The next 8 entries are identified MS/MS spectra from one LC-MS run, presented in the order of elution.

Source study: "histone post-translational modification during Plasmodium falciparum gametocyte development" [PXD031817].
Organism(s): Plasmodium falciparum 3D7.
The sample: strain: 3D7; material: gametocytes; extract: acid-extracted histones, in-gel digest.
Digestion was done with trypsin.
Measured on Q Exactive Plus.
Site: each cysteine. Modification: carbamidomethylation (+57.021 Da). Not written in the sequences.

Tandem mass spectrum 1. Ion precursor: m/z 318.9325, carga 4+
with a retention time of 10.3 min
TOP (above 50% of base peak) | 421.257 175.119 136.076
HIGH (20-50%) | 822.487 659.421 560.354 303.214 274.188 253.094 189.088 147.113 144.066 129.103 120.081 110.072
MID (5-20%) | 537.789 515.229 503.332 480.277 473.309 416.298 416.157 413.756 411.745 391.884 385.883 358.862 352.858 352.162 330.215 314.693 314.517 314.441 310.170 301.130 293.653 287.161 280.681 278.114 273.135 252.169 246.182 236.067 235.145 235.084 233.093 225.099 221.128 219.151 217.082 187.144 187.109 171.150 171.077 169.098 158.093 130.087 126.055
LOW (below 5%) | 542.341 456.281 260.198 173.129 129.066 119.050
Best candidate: VVDHYVGSLKR (99%)
Intensity explained: 40%
Cleavages seen: 10 of 10
Taxon: Plasmodium falciparum
Neutral mass: 1271.701 Da
Assignments: [(110.072, "Imm-H"), (136.076, "Imm-Y"), (158.093, "y1-NH3"), (171.150, "a2"), (175.119, "y1"), (252.169, "y4²⁺"), (280.681, "y5²⁺"), (303.214, "y2"), (330.215, "y6²⁺"), (352.162, "internal VDH"), (358.862, "y9³⁺"), (391.884, "y10³⁺"), (411.745, "y7²⁺"), (416.157, "internal DHY"), (416.298, "y3"), (480.277, "y8²⁺"), (503.332, "y4"), (515.229, "internal VDHY"), (537.789, "y9²⁺"), (542.341, "y5-H2O"), (560.354, "y5"), (659.421, "y6"), (822.487, "y7")]

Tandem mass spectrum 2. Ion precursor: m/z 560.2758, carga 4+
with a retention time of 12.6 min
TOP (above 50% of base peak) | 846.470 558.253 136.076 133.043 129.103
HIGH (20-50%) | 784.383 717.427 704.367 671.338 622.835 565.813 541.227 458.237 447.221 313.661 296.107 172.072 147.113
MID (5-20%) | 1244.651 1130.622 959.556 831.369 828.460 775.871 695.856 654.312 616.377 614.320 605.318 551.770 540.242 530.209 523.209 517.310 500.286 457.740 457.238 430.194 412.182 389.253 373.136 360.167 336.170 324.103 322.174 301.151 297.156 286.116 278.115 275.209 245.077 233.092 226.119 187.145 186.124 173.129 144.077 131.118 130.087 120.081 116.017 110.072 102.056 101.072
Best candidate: GKDEQICYNGNIETVQNKK (99%)
Intensity explained: 80%
Cleavages seen: 16 of 18
Taxon: Plasmodium falciparum
Neutral mass: 2237.074 Da
Assignments: [(101.072, "Imm-Q"), (102.056, "Imm-E"), (129.103, "y1-H2O"), (130.087, "y1-NH3"), (133.043, "Imm-C(cam)"), (136.076, "Imm-Y"), (144.077, "internal NG-CO"), (147.113, "y1"), (172.072, "internal NG"), (186.124, "b2"), (245.077, "internal DE"), (275.209, "y2"), (278.115, "internal YN"), (286.116, "internal NGN"), (296.107, "internal CY-CO"), (301.151, "b3"), (324.103, "internal CY"), (336.170, "b6²⁺"), (373.136, "internal DEQ"), (389.253, "y3"), (412.182, "b4-H2O"), (430.194, "b4"), (500.286, "y4-NH3"), (517.310, "y4"), (540.242, "b5-H2O"), (541.227, "b5-NH3"), (558.253, "b5"), (565.813, "y10²⁺"), (614.320, "y11-NH3²⁺"), (616.377, "y5"), (622.835, "y11²⁺"), (654.312, "b6-NH3"), (671.338, "b6"), (695.856, "y12-NH3²⁺"), (704.367, "y12²⁺"), (717.427, "y6"), (775.871, "y13-NH3²⁺"), (784.383, "y13²⁺"), (828.460, "y7-H2O"), (831.369, "b7"), (846.470, "y7"), (959.556, "y8"), (1130.622, "y10")]

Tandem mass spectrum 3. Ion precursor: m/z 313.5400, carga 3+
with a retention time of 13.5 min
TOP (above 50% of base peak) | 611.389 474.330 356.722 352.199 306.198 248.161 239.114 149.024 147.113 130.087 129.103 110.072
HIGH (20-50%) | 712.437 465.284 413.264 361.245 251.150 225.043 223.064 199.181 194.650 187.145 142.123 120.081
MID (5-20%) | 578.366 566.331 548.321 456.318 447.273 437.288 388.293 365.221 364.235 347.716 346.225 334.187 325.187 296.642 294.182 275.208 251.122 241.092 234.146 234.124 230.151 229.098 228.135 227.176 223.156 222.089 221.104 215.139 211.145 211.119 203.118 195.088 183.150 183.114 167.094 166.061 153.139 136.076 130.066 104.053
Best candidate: IITHLLTK (99%)
Intensity explained: 70%
Cleavages seen: 7 of 7
Taxon: Plasmodium falciparum
Neutral mass: 937.598 Da
Assignments: [(110.072, "Imm-H"), (129.103, "y1-H2O"), (130.087, "y1-NH3"), (147.113, "y1"), (187.145, "internal IT-CO"), (199.181, "a2"), (211.119, "internal TH-CO"), (215.139, "internal IT"), (221.104, "internal TH-H2O"), (223.156, "internal HL-CO"), (227.176, "b2"), (230.151, "y2-H2O"), (239.114, "internal TH"), (248.161, "y2"), (251.150, "internal HL"), (306.198, "y5²⁺"), (334.187, "internal ITH-H2O"), (347.716, "y6-H2O²⁺"), (352.199, "internal ITH"), (356.722, "y6²⁺"), (361.245, "y3"), (364.235, "internal HLL"), (413.264, "y7²⁺"), (437.288, "a4"), (447.273, "b4-H2O"), (456.318, "y4-H2O"), (465.284, "b4"), (474.330, "y4"), (578.366, "b5"), (611.389, "y5"), (712.437, "y6")]

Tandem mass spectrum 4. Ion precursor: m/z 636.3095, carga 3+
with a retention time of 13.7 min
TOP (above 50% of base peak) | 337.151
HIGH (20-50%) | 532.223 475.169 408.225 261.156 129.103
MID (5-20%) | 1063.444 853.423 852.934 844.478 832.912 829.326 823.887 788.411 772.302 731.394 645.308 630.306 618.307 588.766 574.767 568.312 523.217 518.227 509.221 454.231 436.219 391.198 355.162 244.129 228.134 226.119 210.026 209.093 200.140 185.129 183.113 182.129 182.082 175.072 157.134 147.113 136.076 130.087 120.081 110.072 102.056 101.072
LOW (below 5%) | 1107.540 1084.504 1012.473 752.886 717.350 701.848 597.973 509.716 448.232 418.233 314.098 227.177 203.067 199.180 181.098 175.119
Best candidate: ECNRPDGPHILIEDNK (99%)
Intensity explained: 37%
Cleavages seen: 8 of 15
Taxon: Plasmodium falciparum
Neutral mass: 1905.907 Da
Assignments: [(102.056, "a1"), (110.072, "Imm-H"), (129.103, "y1-H2O"), (130.087, "y1-NH3"), (147.113, "y1"), (244.129, "y2-NH3"), (261.156, "y2"), (523.217, "b9-H2O²⁺"), (532.223, "b9²⁺"), (568.312, "y10²⁺"), (588.766, "b10²⁺"), (618.307, "y5"), (630.306, "precursor-H2O³⁺"), (645.308, "b11²⁺"), (701.848, "b12²⁺"), (731.394, "y6"), (772.302, "b6"), (823.887, "b14²⁺"), (829.326, "b7"), (844.478, "y7"), (1063.444, "b9")]

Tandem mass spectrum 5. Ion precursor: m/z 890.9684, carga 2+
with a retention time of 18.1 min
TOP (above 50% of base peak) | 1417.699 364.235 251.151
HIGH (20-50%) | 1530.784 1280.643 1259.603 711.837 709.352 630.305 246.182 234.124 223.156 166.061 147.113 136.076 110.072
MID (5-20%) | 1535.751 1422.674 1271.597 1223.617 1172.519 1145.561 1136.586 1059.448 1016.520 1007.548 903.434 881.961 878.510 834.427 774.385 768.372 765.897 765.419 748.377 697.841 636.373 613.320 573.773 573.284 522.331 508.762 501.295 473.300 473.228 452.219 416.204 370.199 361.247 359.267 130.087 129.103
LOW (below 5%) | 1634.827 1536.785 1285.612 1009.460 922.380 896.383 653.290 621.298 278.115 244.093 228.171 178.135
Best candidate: IHLHGSEEIENYIVK (99%)
Intensity explained: 83%
Cleavages seen: 14 of 14
Taxon: Plasmodium falciparum
Neutral mass: 1779.922 Da
Assignments: [(110.072, "Imm-H"), (129.103, "y1-H2O"), (130.087, "y1-NH3"), (136.076, "Imm-Y"), (147.113, "y1"), (223.156, "a2"), (228.171, "y2-H2O"), (244.093, "internal EN"), (246.182, "y2"), (251.151, "b2"), (278.115, "internal NY"), (359.267, "y3"), (364.235, "b3"), (452.219, "b8²⁺"), (473.300, "a4"), (501.295, "b4"), (508.762, "b9²⁺"), (522.331, "y4"), (573.284, "b10²⁺"), (621.298, "b11-H2O²⁺"), (630.305, "b11²⁺"), (636.373, "y5"), (709.352, "y12²⁺"), (711.837, "b12²⁺"), (765.419, "y6"), (765.897, "y13²⁺"), (768.372, "b13²⁺"), (774.385, "b7"), (834.427, "y14²⁺"), (881.961, "precursor-H2O²⁺"), (903.434, "b8"), (1007.548, "y8"), (1016.520, "b9"), (1136.586, "y9"), (1145.561, "b10"), (1223.617, "y10"), (1259.603, "b11"), (1280.643, "y11"), (1417.699, "y12"), (1422.674, "b12"), (1530.784, "y13"), (1535.751, "b13"), (1634.827, "b14")]

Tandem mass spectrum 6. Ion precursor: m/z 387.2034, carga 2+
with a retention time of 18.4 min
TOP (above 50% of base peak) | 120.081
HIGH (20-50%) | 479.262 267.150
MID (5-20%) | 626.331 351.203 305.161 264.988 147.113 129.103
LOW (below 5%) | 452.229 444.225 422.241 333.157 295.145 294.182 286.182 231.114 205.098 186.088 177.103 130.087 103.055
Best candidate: FFGAGFK (99%)
Intensity explained: 91%
Cleavages seen: 6 of 6
Taxon: Plasmodium falciparum
Neutral mass: 772.392 Da
Assignments: [(120.081, "Imm-F"), (129.103, "y1-H2O"), (130.087, "y1-NH3"), (147.113, "y1"), (177.103, "internal FG-CO"), (186.088, "internal GAG"), (205.098, "internal FG"), (267.150, "a2"), (294.182, "y2"), (295.145, "b2"), (333.157, "internal FGAG"), (351.203, "y3"), (422.241, "y4"), (479.262, "y5"), (626.331, "y6")]

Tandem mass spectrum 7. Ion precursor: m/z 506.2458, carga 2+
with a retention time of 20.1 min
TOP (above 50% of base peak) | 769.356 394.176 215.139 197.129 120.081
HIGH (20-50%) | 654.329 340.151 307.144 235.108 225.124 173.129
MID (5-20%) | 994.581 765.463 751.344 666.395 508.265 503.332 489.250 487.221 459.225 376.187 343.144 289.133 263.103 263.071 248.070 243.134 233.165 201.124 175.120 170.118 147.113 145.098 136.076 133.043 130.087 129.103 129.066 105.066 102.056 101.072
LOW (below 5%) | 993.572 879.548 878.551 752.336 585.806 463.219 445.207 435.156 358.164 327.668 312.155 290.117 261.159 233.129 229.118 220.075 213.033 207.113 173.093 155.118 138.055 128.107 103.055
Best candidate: EIDFLSCK (99%)
Intensity explained: 74%
Cleavages seen: 5 of 7
Taxon: Plasmodium falciparum
Neutral mass: 1010.477 Da
Assignments: [(102.056, "a1"), (120.081, "Imm-F"), (129.103, "y1-H2O"), (130.087, "y1-NH3"), (133.043, "Imm-C(cam)"), (147.113, "y1"), (173.129, "internal LS-CO"), (201.124, "internal LS"), (215.139, "a2"), (220.075, "internal SC-CO"), (225.124, "b2-H2O"), (229.118, "internal ID"), (233.165, "internal FL-CO"), (235.108, "internal DF-CO"), (243.134, "b2"), (248.070, "internal SC"), (261.159, "internal FL"), (263.103, "internal DF"), (289.133, "y2-H2O"), (290.117, "y2-NH3"), (307.144, "y2"), (327.668, "y5²⁺"), (340.151, "b3-H2O"), (358.164, "b3"), (376.187, "internal IDF"), (394.176, "y3"), (463.219, "internal DFLS"), (487.221, "b4-H2O"), (489.250, "y4-H2O"), (654.329, "y5"), (751.344, "y6-H2O"), (752.336, "y6-NH3"), (769.356, "y6")]

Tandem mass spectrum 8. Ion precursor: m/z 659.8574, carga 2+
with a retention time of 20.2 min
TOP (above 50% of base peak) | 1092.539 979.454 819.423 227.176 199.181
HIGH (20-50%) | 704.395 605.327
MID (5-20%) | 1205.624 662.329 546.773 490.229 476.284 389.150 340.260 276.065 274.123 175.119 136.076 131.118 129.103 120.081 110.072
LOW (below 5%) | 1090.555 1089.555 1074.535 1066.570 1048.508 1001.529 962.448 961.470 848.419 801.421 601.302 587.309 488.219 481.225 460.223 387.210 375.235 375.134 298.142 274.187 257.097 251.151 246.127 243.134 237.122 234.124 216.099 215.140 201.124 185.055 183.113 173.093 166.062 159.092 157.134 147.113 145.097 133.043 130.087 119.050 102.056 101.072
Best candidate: IILCDVETTVR (99%)
Intensity explained: 81%
Cleavages seen: 10 of 10
Neutral mass: 1317.700 Da
Assignments: [(102.056, "Imm-E"), (133.043, "Imm-C(cam)"), (175.119, "y1"), (183.113, "internal TV-H2O"), (199.181, "a2"), (201.124, "internal TV"), (227.176, "b2"), (246.127, "internal LC-CO"), (274.123, "internal LC"), (274.187, "y2"), (276.065, "internal CD"), (340.260, "b3"), (375.134, "internal CDV"), (375.235, "y3"), (387.210, "internal ILC"), (389.150, "internal LCD"), (476.284, "y4"), (481.225, "y8-H2O²⁺"), (488.219, "internal LCDV"), (490.229, "y8²⁺"), (546.773, "y9²⁺"), (605.327, "y5"), (704.395, "y6"), (819.423, "y7"), (979.454, "y8"), (1074.535, "y9-H2O"), (1092.539, "y9"), (1205.624, "y10")]